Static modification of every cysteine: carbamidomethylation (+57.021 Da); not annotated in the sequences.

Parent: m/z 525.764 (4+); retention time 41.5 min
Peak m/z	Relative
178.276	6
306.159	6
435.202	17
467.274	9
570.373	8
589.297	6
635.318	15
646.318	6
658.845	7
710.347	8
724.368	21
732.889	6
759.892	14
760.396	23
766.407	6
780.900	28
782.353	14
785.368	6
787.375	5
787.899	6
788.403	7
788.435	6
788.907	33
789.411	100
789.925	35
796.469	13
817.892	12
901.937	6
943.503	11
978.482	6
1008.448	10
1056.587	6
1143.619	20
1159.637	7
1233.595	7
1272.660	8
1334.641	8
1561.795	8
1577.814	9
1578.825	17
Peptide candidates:
  QSPFHGNHAAINQSQAPAPK: 0.90
Calculated mass: 2099.0297 Da | Cleavages seen: 7 of 19 | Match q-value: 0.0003 | Protein: Protein FAM117B (Fam117b, Q3U3E2) | Position in protein: 301-320 | Neutral mass: 2099.027 Da | Order not fixed by the main ion series: S2-N7, H8-I11, S14-Q15, A16-P17, A18-K20
Assignments:
z5	467.274
c11(2+)	589.297
c12(2+)	646.318
z13(2+)	658.845
c13(2+)	710.347
c7	785.368
c15(2+)	817.892
c17(2+)	901.937
z19(2+)	978.482

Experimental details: Species of origin: Mus musculus. Conditions of this sample: material: hippocampal synaptosomes; treatment: DSSO cross-linking. Proteins were digested with trypsin. Mass spectrometer LTQ Orbitrap, fragmentation ETD.